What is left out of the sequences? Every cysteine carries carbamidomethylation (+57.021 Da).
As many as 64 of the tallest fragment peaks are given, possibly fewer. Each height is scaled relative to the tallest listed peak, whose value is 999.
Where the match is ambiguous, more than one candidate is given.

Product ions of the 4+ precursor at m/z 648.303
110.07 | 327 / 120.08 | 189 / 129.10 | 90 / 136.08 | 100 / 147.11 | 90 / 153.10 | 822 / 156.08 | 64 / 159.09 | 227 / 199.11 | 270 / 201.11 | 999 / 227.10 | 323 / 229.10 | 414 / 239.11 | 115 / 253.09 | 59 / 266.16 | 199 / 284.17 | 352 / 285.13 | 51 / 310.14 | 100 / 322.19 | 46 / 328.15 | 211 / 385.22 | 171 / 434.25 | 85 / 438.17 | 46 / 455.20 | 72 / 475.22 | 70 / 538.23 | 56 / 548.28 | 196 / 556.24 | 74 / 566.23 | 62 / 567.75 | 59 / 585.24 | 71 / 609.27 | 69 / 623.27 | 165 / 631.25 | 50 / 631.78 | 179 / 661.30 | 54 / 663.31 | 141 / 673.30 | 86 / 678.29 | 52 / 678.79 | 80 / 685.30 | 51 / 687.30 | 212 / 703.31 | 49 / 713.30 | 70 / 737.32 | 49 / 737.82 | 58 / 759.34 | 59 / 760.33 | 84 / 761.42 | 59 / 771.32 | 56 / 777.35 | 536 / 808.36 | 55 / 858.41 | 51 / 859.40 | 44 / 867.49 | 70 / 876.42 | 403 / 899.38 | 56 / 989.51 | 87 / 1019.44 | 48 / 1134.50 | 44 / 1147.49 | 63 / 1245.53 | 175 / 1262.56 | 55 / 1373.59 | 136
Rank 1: PMPETFWFHDGQQIVNDYTHK 99%
Modifications: none
Elemental formula: C119H164N30O34S
Explained intensity: 69%
Cleavages seen: 13 of 20
Protein: Titin (TTN, Q8WZ42)
Taxon: Homo sapiens
Precursor neutral mass: 2589.183 Da
Residues the ladder does not order: P1-M2, P3-E4, W7-Q12
Peak annotations:
y1	147.11
y2	284.17
y3	385.22
y4	548.28
y5	663.31
y6	777.35
y7	876.42
y8	989.51
b2	229.10
b4	455.20
b5	556.24
b6	703.31
b12^2	737.32
y1-H2O	129.10
y2-H2O	266.16
y6-H2O	759.34
y6-NH3	760.33
y7-H2O	858.41
y7-NH3	859.40
b5-H2O	538.23
b6-H2O	685.30
a2	201.11
int(PE-CO)	199.11
int(PE)	227.10
int(TH)	239.11
int(HD)	253.09
int(FH)	285.13
int(PET-H2O)	310.14
int(PET)	328.15
int(HDGQ)	438.17
int(PETF)	475.22
int(PETFW)	661.30
int(PETFWF)	808.36
immonium H	110.07
immonium F	120.08
immonium Y	136.08
immonium W	159.09
b12^2 isotope	737.82

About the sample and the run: This one is from Homo sapiens. Digest: trypsin. Fragmentation used: HCD.